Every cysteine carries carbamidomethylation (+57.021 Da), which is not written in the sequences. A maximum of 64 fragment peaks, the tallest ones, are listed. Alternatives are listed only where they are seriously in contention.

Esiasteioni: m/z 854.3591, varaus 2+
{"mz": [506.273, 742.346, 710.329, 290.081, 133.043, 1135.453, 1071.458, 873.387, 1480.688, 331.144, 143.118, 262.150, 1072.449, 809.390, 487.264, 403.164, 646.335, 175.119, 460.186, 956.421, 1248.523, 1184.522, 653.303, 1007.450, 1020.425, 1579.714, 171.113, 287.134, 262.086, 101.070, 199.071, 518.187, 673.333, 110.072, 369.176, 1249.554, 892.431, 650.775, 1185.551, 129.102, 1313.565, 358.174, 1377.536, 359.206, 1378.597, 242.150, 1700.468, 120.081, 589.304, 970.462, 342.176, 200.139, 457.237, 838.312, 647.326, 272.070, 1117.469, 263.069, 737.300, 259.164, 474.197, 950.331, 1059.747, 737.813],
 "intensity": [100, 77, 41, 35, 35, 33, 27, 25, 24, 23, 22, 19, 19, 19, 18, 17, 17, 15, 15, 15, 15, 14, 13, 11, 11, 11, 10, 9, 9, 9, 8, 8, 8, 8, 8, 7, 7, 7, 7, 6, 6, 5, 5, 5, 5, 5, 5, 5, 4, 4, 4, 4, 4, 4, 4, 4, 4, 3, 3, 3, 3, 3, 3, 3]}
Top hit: AVCELDM(+15.99)YGM(+15.99)PFSR, 99%
Error: -3.9 ppm; Intensity explained: 51%; Species: Drosophila melanogaster; Precursor neutral mass: 1706.704 Da
Matched peaks:
ion	m/z
Imm-F	120.081
Imm-C(cam)	133.043
a(2)	143.118
b(2)	171.113
y(1)	175.119
y(2)	262.150
b(3)	331.144
CEL internal	403.164
b(4)	460.186
y(4)	506.273
CELD internal	518.187
y(5)	653.303
y(6)	710.329
y(7)-CH4SO	809.390
y(7)	873.387
y(8)	1020.425
y(9)-CH4SO	1071.458
y(9)	1135.453
y(10)	1248.523

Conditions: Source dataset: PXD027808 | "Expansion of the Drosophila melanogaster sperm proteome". The sample originates from Drosophila melanogaster. The sample: strain: w1118; material: sperm from seminal vesicles; time: 7 days old; medium: cornmeal medium. For digestion, trypsin was used. Spectrometer: Q Exactive.